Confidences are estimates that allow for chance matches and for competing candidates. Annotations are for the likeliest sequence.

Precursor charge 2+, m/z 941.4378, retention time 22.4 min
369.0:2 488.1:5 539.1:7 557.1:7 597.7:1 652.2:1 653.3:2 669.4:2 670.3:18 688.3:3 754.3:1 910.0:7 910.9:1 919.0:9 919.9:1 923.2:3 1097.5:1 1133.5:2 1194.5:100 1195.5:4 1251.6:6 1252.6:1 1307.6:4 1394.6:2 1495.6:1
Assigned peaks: 488.1 = b4, 557.1 = b5-H2O, 670.3 = b6-H2O, 688.3 = b6, 754.3 = y5, 1097.5 = y8, 1194.5 = y9, 1195.5 = y9 13C, 1307.6 = y10, 1394.6 = y11, 1495.6 = y12
Sequence: [+57.0215]-ISETSLPPDMYEC[+71.0371]LR (30%); alternatively none of these (70%)

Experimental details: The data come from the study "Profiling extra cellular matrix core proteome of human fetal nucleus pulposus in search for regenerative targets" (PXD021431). Source species: Homo sapiens. Conditions of this sample: material: nucleus pulposus tissue; extract: total protein (RIPA and 2% SDS), SDS-PAGE pre-fractionated. Digest: trypsin. Which instrument and fragmentation? LTQ Orbitrap Velos and CID. The fragment scans are low resolution (about ±0.5 m/z).